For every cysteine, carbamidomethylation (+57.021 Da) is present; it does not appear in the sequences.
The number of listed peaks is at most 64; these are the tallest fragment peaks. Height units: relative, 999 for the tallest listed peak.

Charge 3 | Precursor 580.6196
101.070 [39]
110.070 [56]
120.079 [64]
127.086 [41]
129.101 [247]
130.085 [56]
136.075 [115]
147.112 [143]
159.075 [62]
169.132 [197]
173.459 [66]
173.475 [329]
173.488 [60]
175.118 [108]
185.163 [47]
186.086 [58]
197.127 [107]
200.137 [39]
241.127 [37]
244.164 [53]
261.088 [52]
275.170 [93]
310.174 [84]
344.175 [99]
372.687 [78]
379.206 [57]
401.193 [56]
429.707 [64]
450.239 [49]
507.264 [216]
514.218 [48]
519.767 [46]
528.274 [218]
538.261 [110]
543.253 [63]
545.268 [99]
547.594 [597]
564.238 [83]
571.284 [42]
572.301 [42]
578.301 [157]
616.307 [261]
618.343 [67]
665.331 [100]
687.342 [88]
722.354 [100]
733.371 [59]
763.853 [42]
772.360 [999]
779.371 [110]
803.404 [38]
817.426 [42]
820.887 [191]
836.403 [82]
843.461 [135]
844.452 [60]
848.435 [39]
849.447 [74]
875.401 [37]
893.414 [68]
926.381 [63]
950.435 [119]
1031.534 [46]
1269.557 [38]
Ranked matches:
#1 VPPERDSPEDTLEGAK [high]
PTMs: none | Elemental formula: C73H118N20O29 | Monoisotopic mass: 1738.8374 Da | Backbone bonds with an ion: 6 of 15
Fragment annotation: y1 +K (147.112); y3 +GA (275.170); y6 +TLE (618.343); y7 +D (733.371); y14(2+) (772.360); y15(2+) +P (820.887); y15(3+) (547.594); b2 +VP (197.127); y1-H2O (129.101); y1-NH3 (130.085); y2-H2O (200.137); y14-NH3(2+) (763.853); a2 (169.132)

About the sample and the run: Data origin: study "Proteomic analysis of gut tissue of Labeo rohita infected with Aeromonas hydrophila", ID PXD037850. The sample is from Labeo rohita. Sample conditions: material: intestine tissue; treatment: vehicle (PBS injection); time: 48 hours post infection. Enzyme used for proteolysis: trypsin. Instrument and fragmentation method: Orbitrap Fusion, HCD.